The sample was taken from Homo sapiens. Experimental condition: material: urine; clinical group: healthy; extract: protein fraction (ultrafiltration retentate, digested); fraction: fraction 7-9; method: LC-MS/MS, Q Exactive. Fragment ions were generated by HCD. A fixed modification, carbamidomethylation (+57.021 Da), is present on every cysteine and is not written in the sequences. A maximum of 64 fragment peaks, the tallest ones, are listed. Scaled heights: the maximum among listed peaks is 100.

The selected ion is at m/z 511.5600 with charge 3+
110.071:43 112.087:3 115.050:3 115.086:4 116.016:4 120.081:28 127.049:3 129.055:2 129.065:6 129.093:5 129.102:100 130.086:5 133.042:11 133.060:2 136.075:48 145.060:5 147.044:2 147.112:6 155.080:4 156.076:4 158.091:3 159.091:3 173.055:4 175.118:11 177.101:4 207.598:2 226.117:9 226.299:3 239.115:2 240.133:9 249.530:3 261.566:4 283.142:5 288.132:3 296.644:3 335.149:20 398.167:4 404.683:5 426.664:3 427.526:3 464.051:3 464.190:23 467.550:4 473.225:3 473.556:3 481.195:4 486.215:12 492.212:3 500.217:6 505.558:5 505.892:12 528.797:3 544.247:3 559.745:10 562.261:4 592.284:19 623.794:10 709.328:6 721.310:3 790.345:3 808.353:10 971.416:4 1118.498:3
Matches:
1) N(+0.98)GNKFYSEKECR, 90%
Calculated monoisotopic mass: 1531.6725 Da | Intensity explained: 49% | Protein: Protein AMBP (AMBP, P02760) | Precursor neutral mass: 1531.658 Da
Annotation: 112.087 is immonium R-NH3, 120.081 is immonium F, 133.042 is immonium C(cam), 136.075 is immonium Y, 145.060 is a2, 158.091 is y1-NH3, 173.055 is b2, 175.118 is y1, 288.132 is y4-NH3²⁺, 296.644 is y4²⁺, 335.149 is y2, 398.167 is b4-NH3, 404.683 is y6²⁺, 464.190 is y3, 486.215 is y7²⁺, 505.558 is prec-H2O³⁺, 505.892 is prec-NH3³⁺, 544.247 is b5-H2O, 559.745 is y8²⁺, 562.261 is b5, 592.284 is y4, 623.794 is y9²⁺, 709.328 is y11²⁺, 790.345 is y6-H2O, 808.353 is y6, 971.416 is y7, 1118.498 is y8